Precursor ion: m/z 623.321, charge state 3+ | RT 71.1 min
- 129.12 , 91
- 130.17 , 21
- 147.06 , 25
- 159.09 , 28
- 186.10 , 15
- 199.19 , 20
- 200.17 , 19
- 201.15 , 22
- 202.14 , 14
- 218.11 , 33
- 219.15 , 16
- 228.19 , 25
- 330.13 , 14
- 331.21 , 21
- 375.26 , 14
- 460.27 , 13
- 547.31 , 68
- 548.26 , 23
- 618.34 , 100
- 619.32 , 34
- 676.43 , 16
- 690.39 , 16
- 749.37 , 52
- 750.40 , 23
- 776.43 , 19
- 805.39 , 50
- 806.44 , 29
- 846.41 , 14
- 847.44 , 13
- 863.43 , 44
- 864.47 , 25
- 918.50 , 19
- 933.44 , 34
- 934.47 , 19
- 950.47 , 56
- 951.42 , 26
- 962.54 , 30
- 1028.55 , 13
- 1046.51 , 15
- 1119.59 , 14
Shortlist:
  VKFTAEELSNMASELAK | 99%
Formula: C81H134N20O28S | Calculated monoisotopic mass: 1866.9397 Da | Matched intensity: 77% | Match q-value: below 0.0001 | From protein: Ras GTPase-activating-like protein IQGAP3 (IQGAP3, Q86VI3) | Position in protein: 165-181 | Protein's organism: Homo sapiens
Fragment matches:
m/z 147.06: y1
m/z 218.11: y2
m/z 331.21: y3
m/z 460.27: y4
m/z 618.34: y6
m/z 749.37: y7
m/z 863.43: y8
m/z 950.47: y9
m/z 228.19: b2
m/z 375.26: b3
m/z 676.43: b6
m/z 805.39: b7
m/z 918.50: b8
m/z 1119.59: b10
m/z 129.12: y1-H2O
m/z 201.15: y2-NH3
m/z 846.41: y8-NH3
m/z 933.44: y9-NH3
m/z 1046.51: y10-NH3
m/z 547.31: y5 or b5
m/z 619.32: y6 isotope
m/z 750.40: y7 isotope
m/z 806.44: b7 isotope
m/z 864.47: y8 isotope
m/z 934.47: y9-NH3 isotope
m/z 951.42: y9 isotope

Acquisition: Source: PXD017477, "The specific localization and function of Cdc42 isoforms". Sample species: Homo sapiens. Sample conditions: strain: HEK; material: cell lysate; extract: GFP-Trap immunoprecipitation, on-bead trypsin/LysC digest; time: 2 days after transfection. The digest was prepared with trypsin. For these measurements the instrument was Orbitrap Fusion and fragmentation was done by HCD. Fragment tolerance: 0.5 m/z.